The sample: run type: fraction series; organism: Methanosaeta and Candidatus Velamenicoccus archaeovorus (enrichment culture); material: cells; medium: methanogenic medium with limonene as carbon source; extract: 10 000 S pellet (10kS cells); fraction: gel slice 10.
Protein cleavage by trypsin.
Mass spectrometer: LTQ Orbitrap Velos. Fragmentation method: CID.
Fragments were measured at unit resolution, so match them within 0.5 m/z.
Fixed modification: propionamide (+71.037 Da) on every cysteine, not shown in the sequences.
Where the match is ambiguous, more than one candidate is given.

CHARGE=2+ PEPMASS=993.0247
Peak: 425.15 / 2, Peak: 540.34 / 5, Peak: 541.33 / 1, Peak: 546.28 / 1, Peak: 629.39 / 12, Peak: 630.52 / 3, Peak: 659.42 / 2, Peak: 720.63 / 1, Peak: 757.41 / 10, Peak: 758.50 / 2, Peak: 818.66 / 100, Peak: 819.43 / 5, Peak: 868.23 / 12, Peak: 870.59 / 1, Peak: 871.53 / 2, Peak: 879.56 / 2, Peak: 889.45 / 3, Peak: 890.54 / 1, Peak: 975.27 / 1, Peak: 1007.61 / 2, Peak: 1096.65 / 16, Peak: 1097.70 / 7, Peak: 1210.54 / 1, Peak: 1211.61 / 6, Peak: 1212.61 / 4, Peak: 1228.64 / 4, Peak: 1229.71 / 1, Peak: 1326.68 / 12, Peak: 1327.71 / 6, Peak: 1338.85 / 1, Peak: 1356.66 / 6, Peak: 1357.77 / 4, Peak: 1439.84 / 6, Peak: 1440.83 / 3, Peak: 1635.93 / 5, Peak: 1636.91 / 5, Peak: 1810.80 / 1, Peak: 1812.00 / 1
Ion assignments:
| m/z | ion |
|---|---|
| 818.66 | y(14)^2+ |
| 1096.65 | y(9) |
| 1326.68 | y(11) |
| 868.23 | y(15)^2+ |
| 629.39 | y(5) |
| 757.41 | y(6) |
| 1097.70 | y(9) iso1 |
| 1327.71 | y(11) iso1 |
| 1439.84 | y(12) |
| 1356.66 | b(12) |
| 1635.93 | y(14) |
| 1636.91 | y(14) iso1 |
| 1228.64 | b(11) |
| 1357.77 | b(12) iso1 |
| 630.52 | y(5) iso1 |
| 1440.83 | y(12) iso1 |
| 889.45 | b(8) |
| 758.50 | y(6) iso1 |
| 659.42 | b(6) |
| 871.53 | b(8)-H2O |
| 1229.71 | b(11) iso1 |
| 546.28 | b(5) |
| 870.59 | y(7) |
| 890.54 | b(8) iso1 |
Top hit: SYVPVIDDPEIQPIMLR (0.99)
PTMs: none
Calculated mass: 1984.0339 Da
Precursor mass error: +0.5 ppm
Backbone bonds with an ion: 8 of 16
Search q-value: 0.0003
Measured neutral mass: 1984.035 Da